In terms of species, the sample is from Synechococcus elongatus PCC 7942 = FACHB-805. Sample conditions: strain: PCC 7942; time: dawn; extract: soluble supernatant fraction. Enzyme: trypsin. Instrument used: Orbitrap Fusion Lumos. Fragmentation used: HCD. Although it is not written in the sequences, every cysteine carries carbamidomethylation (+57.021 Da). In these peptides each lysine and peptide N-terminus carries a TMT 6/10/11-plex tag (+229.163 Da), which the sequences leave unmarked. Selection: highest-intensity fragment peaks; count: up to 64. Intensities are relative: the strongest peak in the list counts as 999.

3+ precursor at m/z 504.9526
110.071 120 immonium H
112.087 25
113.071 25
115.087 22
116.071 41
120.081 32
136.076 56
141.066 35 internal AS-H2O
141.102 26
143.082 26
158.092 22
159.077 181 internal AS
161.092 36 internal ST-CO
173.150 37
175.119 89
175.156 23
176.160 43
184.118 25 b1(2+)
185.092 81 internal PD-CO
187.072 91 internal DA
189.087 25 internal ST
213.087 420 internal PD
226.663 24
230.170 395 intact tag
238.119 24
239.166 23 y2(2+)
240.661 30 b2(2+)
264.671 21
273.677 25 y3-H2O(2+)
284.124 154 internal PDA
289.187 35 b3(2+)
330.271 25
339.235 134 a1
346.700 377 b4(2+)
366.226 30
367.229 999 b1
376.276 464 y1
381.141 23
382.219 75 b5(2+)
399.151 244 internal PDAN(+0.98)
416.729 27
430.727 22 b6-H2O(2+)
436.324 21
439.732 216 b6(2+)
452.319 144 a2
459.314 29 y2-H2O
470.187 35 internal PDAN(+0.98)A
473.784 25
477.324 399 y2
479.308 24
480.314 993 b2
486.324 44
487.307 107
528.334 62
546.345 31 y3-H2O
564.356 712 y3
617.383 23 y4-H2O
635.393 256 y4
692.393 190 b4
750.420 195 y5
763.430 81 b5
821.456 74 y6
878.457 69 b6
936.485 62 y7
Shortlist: {"HIPDAN(+0.98)ASTK": "99%"}
Modified residues: deamidation on N6; Elemental formula: C60[13C]8H111N15[15N]2O21; Monoisotopic mass: 1511.8350 Da; Explained intensity: 89%; Cleavages seen: 9 of 9; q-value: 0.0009; Order not shown by the fragments: none